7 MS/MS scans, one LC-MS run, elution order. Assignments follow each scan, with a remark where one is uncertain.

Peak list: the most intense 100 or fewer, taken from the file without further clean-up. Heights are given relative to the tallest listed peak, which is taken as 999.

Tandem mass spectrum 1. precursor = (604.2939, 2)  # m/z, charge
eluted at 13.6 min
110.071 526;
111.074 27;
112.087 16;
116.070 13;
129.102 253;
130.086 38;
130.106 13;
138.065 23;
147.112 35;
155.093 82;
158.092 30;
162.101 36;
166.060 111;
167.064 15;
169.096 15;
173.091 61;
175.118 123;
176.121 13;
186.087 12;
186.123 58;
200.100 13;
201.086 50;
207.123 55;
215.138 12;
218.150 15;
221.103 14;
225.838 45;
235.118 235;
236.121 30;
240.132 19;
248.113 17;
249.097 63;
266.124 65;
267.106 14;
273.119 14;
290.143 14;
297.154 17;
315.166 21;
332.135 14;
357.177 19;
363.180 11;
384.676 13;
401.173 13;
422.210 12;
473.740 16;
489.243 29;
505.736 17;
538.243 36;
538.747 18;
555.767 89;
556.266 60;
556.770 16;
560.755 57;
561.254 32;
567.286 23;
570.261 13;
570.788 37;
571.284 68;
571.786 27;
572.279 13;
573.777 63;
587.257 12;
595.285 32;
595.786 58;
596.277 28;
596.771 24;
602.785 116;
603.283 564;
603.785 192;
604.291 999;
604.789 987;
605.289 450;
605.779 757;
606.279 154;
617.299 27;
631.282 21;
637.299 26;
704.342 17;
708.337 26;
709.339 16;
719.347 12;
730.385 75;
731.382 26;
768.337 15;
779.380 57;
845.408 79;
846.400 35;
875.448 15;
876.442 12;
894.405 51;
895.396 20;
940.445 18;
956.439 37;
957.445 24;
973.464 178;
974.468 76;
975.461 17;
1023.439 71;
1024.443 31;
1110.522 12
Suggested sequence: PHQDLQAQDR - 0.99
Peaks accounted for:
110.07,imm(H)
111.07,imm(H) isotope
112.09,imm(R-NH3)
158.09,y1-NH3
175.12,y1
176.12,y1 isotope
200.10,int QA
207.12,a2
235.12,b2
236.12,b2 isotope
266.12,int HQ
273.12,y2-NH3
290.14,y2
357.18,y6-NH3++
363.18,b3
401.17,y3-NH3
489.24,y4
555.77,y9++
556.27,y9++ isotope
556.77,y9++ 2nd isotope
595.29,p-H2O++
595.79,p-NH3++
604.29,p++
604.79,p++ isotope
605.29,p++ 2nd isotope
617.30,y5
719.35,b6
730.39,y6
731.38,y6 isotope
845.41,y7
956.44,y8-NH3
957.45,y8-NH3 isotope
973.46,y8
974.47,y8 isotope
1110.52,y9

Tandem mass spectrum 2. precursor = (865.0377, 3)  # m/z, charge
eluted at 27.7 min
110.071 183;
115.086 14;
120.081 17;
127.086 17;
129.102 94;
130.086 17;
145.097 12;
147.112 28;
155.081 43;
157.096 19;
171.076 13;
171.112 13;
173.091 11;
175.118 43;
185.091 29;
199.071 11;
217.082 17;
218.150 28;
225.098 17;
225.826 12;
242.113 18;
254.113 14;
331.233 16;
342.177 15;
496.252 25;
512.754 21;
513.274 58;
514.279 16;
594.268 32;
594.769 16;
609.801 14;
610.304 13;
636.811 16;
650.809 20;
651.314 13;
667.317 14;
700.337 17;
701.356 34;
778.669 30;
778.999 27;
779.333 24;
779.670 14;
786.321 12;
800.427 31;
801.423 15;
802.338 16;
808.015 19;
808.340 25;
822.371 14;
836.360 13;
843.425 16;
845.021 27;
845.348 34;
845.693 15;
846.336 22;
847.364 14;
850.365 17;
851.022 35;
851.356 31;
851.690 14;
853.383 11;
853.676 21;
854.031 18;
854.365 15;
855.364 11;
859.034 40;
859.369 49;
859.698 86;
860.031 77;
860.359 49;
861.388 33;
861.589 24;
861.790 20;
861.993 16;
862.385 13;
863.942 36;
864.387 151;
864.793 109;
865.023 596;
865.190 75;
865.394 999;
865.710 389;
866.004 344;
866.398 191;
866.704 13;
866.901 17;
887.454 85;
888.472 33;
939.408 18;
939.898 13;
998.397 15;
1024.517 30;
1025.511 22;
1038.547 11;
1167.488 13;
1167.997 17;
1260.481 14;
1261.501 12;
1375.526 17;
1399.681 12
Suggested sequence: ATSPSSSVSGDFDDGHHSVSTPGPSR + a sodium ion in place of a proton (+21.982 Da) (site open) - 0.90
Peaks accounted for:
110.07,imm(H)
120.08,imm(F)
145.10,a2
155.08,b2-H2O
157.10,int SP-CO
173.09,b2
175.12,y1
185.09,int SP
225.10,int HS
242.11,b3-H2O
342.18,y3-NH3
496.25,y5-NH3
512.75,y10++
513.27,y5
514.28,y5 isotope
609.80,y12++
610.30,y12++ isotope
667.32,y13++
701.36,y7
778.67,y23+++
779.00,y23+++ isotope
779.33,y23+++ 2nd isotope
779.67,y23+++ 3rd isotope
800.43,y8
801.42,y8 isotope
859.03,p-H2O+++
859.37,p-H2O+++ isotope
859.70,p-H2O+++ 2nd isotope
860.03,p-H2O+++ 3rd isotope
861.39,b10
887.45,y9
998.40,b11
1024.52,y10
1167.49,y23++
1168.00,y23++ isotope
1260.48,b13
1375.53,b14

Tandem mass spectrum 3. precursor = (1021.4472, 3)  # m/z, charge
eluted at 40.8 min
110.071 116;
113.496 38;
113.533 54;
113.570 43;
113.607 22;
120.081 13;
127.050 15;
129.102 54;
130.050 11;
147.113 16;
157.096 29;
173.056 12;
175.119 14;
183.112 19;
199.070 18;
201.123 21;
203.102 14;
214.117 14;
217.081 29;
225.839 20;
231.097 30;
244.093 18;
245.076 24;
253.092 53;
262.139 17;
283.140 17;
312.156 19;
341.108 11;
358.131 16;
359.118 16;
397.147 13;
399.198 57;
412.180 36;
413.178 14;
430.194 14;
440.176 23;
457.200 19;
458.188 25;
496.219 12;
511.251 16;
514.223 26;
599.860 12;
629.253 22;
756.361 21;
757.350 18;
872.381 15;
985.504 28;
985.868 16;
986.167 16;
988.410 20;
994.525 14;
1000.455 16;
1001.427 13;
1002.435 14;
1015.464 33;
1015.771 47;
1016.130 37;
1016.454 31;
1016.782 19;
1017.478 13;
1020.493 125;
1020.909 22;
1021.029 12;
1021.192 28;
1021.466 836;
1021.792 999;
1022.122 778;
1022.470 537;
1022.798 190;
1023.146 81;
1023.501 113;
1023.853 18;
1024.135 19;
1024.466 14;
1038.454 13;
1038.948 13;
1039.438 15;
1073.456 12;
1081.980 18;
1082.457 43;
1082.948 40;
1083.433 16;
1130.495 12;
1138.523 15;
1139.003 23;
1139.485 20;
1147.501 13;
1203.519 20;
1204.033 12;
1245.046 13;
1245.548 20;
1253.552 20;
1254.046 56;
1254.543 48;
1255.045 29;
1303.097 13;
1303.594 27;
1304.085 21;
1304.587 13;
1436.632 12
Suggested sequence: VGGN[+0.9840]EVTELSTGSSGHDSSLFEDKNDHDK - 0.75; other - 0.25
Peaks accounted for:
110.07,imm(H)
120.08,imm(F)
129.10,a2
147.11,y1
157.10,b2
214.12,b3
262.14,y2
359.12,int GGN[+0.9840]E
397.15,int SGHD
399.20,y3
430.19,a5
440.18,b5-H2O
458.19,b5
496.22,y4-H2O
514.22,y4
756.36,y6
757.35,b16++
872.38,y15++
1015.46,p-H2O+++
1015.77,p-NH3+++
1038.45,y19++
1038.95,y19++ isotope
1073.46,y20-NH3++
1081.98,y20++
1130.50,y9-NH3
1138.52,y21++
1147.50,y9
1245.05,y23-NH3++
1245.55,y23-NH3++ isotope
1253.55,y23++
1254.05,y23++ isotope
1254.54,y23++ 2nd isotope
1255.05,y23++ 3rd isotope
1303.10,y24++
1303.59,y24++ isotope
1304.09,y24++ 2nd isotope
1304.59,y24++ 3rd isotope

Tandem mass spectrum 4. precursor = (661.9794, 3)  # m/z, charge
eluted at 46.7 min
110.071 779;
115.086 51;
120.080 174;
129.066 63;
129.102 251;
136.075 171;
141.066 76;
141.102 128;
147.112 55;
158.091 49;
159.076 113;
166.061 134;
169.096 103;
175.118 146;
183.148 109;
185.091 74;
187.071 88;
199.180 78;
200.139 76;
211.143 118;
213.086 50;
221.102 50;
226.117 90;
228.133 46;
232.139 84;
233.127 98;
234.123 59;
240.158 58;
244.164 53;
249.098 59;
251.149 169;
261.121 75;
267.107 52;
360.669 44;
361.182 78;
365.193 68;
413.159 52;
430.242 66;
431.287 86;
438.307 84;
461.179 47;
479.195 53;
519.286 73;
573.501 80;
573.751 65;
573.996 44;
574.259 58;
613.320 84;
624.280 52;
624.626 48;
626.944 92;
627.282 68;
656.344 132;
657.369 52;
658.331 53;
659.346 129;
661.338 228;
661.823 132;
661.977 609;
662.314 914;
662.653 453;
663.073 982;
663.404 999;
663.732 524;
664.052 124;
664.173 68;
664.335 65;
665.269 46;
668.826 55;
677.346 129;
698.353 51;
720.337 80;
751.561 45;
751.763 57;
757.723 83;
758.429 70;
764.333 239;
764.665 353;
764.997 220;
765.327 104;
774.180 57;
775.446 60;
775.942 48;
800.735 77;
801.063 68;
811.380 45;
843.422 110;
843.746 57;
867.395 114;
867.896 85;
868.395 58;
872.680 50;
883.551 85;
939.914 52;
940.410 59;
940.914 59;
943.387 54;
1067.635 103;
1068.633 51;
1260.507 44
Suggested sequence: IHNLFVSVMSHQDDEGR - 0.90
Peaks accounted for:
110.07,imm(H)
120.08,imm(F)
158.09,y1-NH3
175.12,y1
232.14,y2
251.15,b2
361.18,y3
365.19,b3
661.98,p+++
662.31,p+++ isotope
662.65,p+++ 2nd isotope
867.40,y15++
867.90,y15++ isotope
868.40,y15++ 2nd isotope
943.39,y8

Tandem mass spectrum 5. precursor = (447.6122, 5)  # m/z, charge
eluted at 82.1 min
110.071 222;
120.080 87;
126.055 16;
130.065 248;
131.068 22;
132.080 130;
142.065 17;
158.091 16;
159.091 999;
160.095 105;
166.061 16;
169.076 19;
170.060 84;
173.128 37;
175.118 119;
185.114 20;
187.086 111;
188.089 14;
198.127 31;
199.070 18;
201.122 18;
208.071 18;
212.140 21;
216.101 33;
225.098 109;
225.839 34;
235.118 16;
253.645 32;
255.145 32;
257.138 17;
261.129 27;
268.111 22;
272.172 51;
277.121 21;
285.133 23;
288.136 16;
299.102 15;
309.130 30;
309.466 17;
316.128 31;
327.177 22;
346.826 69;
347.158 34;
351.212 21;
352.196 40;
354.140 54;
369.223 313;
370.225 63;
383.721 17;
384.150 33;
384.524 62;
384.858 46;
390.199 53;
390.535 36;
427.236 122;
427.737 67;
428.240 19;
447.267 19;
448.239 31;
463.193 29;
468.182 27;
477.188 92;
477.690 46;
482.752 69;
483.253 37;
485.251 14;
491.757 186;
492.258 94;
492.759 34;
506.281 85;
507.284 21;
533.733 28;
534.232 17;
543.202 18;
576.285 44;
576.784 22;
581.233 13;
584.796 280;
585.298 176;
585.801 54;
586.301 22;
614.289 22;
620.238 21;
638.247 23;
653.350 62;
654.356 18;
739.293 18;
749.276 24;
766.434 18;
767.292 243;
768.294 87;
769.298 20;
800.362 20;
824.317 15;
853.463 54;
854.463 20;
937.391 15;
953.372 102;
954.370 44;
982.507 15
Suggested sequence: SHEGT[-18.0106]SGEWIWESLFHPPR - 0.45; SHEGTS[-18.0106]GEWIWESLFHPPR - 0.40; other - 0.15
Peaks accounted for, assuming the first:
110.07,imm(H)
120.08,imm(F)
158.09,y1-NH3
159.09,imm(W)
160.10,imm(W) isotope
173.13,int SL-CO
175.12,y1
185.11,y3++
201.12,int SL
225.10,b2
235.12,int HP
253.65,y4++
255.15,y2-NH3
257.14,int FH-CO
272.17,y2
285.13,int FH
316.13,int EW
327.18,y5++
351.21,y3-H2O
352.20,y3-NH3
354.14,b3
369.22,y3
370.23,y3 isotope
383.72,y6++
384.15,b8++
390.20,y9+++
390.54,y9+++ isotope
427.24,y7++
427.74,y7++ isotope
428.24,y7++ 2nd isotope
468.18,b9-H2O++
477.19,b9++
477.69,b9++ isotope
482.75,y8-H2O++
483.25,y8-H2O++ isotope
485.25,int SLFH
491.76,y8++
492.26,y8++ isotope
492.76,y8++ 2nd isotope
506.28,y4
507.28,y4 isotope
533.73,b10++
534.23,b10++ isotope
576.29,y9-NH3++
576.78,y9-NH3++ isotope
581.23,b6
584.80,y9++
585.30,y9++ isotope
585.80,y9++ 2nd isotope
586.30,y9++ 3rd isotope
620.24,b7-H2O
638.25,b7
653.35,y5
654.36,y5 isotope
739.29,a8
749.28,b8-H2O
766.43,y6
767.29,b8
768.29,b8 isotope
769.30,b8 2nd isotope
853.46,y7
854.46,y7 isotope
953.37,b9
954.37,b9 isotope
982.51,y8

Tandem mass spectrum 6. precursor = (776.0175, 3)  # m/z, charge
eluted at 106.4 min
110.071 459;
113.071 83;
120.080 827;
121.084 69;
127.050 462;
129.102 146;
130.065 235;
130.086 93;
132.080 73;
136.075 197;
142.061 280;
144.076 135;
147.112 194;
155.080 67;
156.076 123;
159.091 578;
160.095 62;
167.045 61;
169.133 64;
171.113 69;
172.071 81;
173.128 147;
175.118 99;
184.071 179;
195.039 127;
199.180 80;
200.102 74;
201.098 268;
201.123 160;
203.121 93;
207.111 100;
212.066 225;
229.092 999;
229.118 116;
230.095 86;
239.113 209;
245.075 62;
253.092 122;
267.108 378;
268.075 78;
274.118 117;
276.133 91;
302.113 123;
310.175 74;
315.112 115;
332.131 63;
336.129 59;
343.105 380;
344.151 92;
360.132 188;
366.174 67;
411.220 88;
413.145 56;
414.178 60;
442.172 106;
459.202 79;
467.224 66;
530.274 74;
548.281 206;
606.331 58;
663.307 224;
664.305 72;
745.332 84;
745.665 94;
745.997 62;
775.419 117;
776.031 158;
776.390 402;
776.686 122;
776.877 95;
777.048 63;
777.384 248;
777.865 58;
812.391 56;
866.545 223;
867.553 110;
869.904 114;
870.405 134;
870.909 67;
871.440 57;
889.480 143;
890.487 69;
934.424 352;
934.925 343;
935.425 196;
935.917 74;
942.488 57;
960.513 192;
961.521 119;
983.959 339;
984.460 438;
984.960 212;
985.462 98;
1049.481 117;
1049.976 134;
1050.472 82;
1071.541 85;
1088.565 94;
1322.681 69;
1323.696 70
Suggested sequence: [+57.0215]-NGMVEDWDSFQAILDHTYK - 0.75; other - 0.25
Peaks accounted for:
110.07,imm(H)
120.08,imm(F)
121.08,imm(F) isotope
129.10,y1-H2O
130.09,y1-NH3
136.08,imm(Y)
144.08,a1
147.11,y1
159.09,imm(W)
160.10,imm(W) isotope
172.07,b1
200.10,int QA
201.10,a2
201.12,int VE-CO
212.07,b2-NH3
229.09,b2
229.12,int VE
230.10,b2 isotope
239.11,int HT
245.08,int ED
253.09,int DH
274.12,int DW-CO
276.13,int FQ
302.11,int DW
310.18,y2
343.11,b3-NH3
360.13,b3
366.17,int LDH
411.22,y3
442.17,b4-NH3
459.20,b4
467.22,int LDHT
530.27,y4-H2O
548.28,y4
663.31,y5
664.31,y5 isotope
812.39,y13++
869.90,y14++
870.41,y14++ isotope
870.91,y14++ 2nd isotope
889.48,y7
890.49,y7 isotope
934.42,y15++
934.93,y15++ isotope
935.43,y15++ 2nd isotope
960.51,y8
961.52,y8 isotope
983.96,y16++
984.46,y16++ isotope
984.96,y16++ 2nd isotope
985.46,y16++ 3rd isotope
1049.48,y17++
1049.98,y17++ isotope
1050.47,y17++ 2nd isotope
1071.54,y9-NH3
1088.57,y9
1322.68,y11

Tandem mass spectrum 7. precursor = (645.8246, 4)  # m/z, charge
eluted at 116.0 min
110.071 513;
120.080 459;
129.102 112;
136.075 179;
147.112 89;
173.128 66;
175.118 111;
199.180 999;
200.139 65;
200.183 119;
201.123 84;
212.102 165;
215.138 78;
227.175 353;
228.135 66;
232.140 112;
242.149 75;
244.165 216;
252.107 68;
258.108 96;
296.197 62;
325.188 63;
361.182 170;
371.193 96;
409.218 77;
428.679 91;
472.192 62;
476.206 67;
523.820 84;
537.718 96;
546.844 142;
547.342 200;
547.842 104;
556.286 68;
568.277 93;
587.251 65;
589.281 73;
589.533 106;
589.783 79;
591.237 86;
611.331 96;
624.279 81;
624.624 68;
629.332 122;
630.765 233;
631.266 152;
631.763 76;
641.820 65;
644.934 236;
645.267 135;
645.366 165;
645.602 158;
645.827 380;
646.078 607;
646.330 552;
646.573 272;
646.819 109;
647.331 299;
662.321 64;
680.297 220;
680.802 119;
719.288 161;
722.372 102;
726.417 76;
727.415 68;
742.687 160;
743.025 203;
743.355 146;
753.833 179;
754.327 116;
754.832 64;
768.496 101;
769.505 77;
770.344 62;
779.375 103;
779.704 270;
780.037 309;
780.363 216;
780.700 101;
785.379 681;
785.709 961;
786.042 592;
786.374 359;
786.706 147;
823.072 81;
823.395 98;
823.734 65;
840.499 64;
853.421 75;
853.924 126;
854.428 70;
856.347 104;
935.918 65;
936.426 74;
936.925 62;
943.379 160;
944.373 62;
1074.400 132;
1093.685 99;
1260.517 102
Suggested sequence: LIQELIHNLFVSVMSHQDDEGR - 0.99
Peaks accounted for:
110.07,imm(H)
120.08,imm(F)
175.12,y1
199.18,a2
200.14,int NL-CO
200.18,a2 isotope
227.18,b2
228.14,int NL
232.14,y2
242.15,int IQ
252.11,int HN
258.11,int QE
361.18,y3
371.19,int IQE
428.68,y7++
472.19,y8++
476.21,y4
537.72,y9++
587.25,y10++
589.28,y20++++
589.53,y20++++ isotope
589.78,y20++++ 2nd isotope
591.24,y5
624.28,y16+++
630.77,y11++
631.27,y11++ isotope
631.76,y11++ 2nd isotope
645.83,p++++
646.08,p++++ isotope
646.33,p++++ 2nd isotope
680.30,y12++
680.80,y12++ isotope
719.29,y6
742.69,y19+++
743.03,y19+++ isotope
743.36,y19+++ 2nd isotope
753.83,y13++
785.38,y20+++
785.71,y20+++ isotope
786.04,y20+++ 2nd isotope
786.37,y20+++ 3rd isotope
823.07,y21+++
856.35,y7
935.92,y16++
936.43,y16++ isotope
936.93,y16++ 2nd isotope
943.38,y8
1260.52,y11

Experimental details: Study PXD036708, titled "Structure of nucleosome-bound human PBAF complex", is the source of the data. The sample was obtained from Homo sapiens. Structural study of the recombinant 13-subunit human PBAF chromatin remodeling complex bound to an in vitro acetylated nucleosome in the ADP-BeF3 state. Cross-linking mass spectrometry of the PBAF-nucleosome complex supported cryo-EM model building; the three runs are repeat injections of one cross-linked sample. Protein cleavage by trypsin. MS instrument: Q Exactive | fragmentation: HCD.